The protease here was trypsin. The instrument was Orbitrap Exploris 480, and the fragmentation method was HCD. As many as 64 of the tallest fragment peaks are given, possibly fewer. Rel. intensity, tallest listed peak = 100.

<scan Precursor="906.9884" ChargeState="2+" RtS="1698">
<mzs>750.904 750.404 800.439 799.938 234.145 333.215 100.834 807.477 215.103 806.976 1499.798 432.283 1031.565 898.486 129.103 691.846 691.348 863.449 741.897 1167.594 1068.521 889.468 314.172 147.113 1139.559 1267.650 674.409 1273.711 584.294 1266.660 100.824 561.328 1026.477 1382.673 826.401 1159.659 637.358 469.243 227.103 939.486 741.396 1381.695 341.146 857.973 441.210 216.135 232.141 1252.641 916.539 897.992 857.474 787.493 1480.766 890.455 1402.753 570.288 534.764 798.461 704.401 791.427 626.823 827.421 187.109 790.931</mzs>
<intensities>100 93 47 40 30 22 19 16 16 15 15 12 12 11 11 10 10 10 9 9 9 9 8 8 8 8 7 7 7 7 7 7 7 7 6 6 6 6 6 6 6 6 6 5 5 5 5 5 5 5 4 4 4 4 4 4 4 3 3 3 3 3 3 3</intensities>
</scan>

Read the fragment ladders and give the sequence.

The precursor has m/z 906.9884 and charge 2+, which gives a neutral mass of 1811.962 Da.

y ladder, read from the C-terminal end, beginning with water plus a proton (19.018):
y1 147.113: +128.095 = K
y2 234.145: +87.032 = S
y3 333.215: +99.070 = V
y4 432.283: +99.068 = V
y5 561.328: +129.045 = E
y6 674.409: +113.081 = L/I
y7 787.493: +113.084 = L/I
y8 916.539: +129.046 = E
y9 1031.565: +115.026 = D
y10 1159.659: +128.094 = K
y11 1273.711: +114.052 = N
y12 1402.753: +129.042 = E
y13 1499.798: +97.045 = P
Taking the last y ion from MH+ leaves 313.17 = a gap, left open

b series (read from the N-terminus; start 1.007, a proton):
b2 215.103: +214.096 = possibly D + V (order not shown)
b3 314.172: +99.069 = V
b 1026.477: +712.305 = a gap, left open
b 1139.559: +113.082 = L/I
b 1252.641: +113.082 = L/I
b 1381.695: +129.054 = E
b 1480.766: +99.071 = V
MH+ less water exceeds the last b ion by 314.19, corresponding to possibly K + W (order not shown)

What the steps support is <214.096>VPENKDELLEVVSK; they leave the rest open. L stands for leucine or isoleucine, which have the same mass.

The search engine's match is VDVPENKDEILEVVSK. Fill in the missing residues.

214.096 Da is VD, whose residues add up to 214.095.
Calculated mass 1811.952 Da; observed 1811.962 Da.

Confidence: almost certain
Peak labels:
ion	m/z
y(1)-18	129.10
y(1)	147.11
a(2)	187.11
b(2)	215.10
y(2)-18	216.14
internal PE	227.10
y(2)	234.15
b(3)	314.17
y(3)	333.22
internal PEN	341.15
y(4)	432.28
internal PENK	469.24
y(5)	561.33
b(10)^2	570.29
b(11)^2	626.82
y(11)^2	637.36
y(6)	674.41
b(12)^2	691.35
b(12)^2 isotope	691.85
y(13)-18^2	741.40
y(13)-17^2	741.90
y(13)^2	750.40
y(13)^2 isotope	750.90
y(7)	787.49
y(14)-18^2	790.93
y(14)-17^2	791.43
y(14)^2	799.94
y(14)^2 isotope	800.44
y(8)	916.54
b(9)	1026.48
y(9)	1031.57
b(10)	1139.56
y(10)	1159.66
b(11)	1252.64
y(11)	1273.71
b(12)	1381.70
y(12)	1402.75
b(13)	1480.77
y(13)	1499.80